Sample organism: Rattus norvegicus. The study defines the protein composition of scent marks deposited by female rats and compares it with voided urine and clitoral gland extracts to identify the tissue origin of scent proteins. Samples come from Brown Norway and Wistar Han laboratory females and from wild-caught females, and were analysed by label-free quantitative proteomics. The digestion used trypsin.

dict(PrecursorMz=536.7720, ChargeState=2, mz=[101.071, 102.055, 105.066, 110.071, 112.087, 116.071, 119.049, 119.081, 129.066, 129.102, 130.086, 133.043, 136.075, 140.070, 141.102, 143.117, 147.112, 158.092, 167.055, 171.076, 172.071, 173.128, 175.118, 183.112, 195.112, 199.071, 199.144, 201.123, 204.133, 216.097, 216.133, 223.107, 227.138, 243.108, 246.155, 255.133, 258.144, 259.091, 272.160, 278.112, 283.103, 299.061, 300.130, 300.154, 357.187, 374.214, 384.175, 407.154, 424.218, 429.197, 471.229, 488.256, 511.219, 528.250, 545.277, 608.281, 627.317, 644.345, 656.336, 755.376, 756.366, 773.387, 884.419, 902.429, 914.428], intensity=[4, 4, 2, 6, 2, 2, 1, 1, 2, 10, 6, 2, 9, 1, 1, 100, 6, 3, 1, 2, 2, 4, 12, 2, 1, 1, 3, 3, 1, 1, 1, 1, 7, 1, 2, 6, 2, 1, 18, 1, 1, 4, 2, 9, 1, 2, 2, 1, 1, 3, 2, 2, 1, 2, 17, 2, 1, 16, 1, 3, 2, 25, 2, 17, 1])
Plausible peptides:
- [Carbamidomethyl]-LEEVGNQAR | 85%
- none of these | 15%
Modified residues: carbamidomethylation on the N-terminus
Molecular formula: C43H73N15O17
Monoisotopic mass: 1071.5309 Da
Explained intensity: 70%
Bonds covered: 8 of 8
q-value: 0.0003
Observed mass: 1071.529 Da
Residues the ladder does not order: none
Fragment matches: 101.071 Imm-Q, 102.055 Imm-E, 112.087 Imm-R-NH3, 143.117 a1, 158.092 y1-NH3, 172.071 internal GN, 175.118 y1, 243.108 internal NQ, 246.155 y2, 259.091 internal EE, 272.160 a2, 300.130 internal GNQ, 300.154 b2, 357.187 y3-NH3, 374.214 y3, 429.197 b3, 471.229 y4-NH3, 488.256 y4, 545.277 y5, 627.317 y6-NH3, 644.345 y6, 755.376 y7-H2O, 756.366 y7-NH3, 773.387 y7, 884.419 y8-H2O, 902.429 y8